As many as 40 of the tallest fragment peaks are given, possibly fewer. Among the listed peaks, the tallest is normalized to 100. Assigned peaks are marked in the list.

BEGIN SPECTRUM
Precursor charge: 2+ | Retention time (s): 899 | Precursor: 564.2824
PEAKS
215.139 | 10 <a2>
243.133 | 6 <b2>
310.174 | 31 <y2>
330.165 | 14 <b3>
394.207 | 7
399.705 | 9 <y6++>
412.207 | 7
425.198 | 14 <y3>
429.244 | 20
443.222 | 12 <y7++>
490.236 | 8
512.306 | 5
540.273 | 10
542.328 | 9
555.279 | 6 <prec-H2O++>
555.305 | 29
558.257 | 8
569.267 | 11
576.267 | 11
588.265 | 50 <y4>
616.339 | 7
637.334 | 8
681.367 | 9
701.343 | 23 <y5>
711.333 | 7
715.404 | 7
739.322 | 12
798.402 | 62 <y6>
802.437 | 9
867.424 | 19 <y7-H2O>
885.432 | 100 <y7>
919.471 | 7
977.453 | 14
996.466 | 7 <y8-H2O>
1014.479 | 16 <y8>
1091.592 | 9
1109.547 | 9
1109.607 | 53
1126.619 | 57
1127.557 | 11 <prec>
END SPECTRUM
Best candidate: LESPLYDYK (prob. 99%)
Chemical formula: C53H78N10O17 | Monoisotopic mass: 1126.5546 Da | Explained intensity: 54% | Bond coverage: 7 of 8 | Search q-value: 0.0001 | Protein match: Triacylglycerol lipase 4 (TGL4, P36165) | Order not fixed by the main ion series: Y8-K9

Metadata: Biological source: Saccharomyces cerevisiae. Recorded for this sample: strain: BY4741; material: isolated vacuoles; genotype: vps35 deletion; time: stationary phase. Protease for the digest: trypsin. What were the spectra measured on? timsTOF Pro.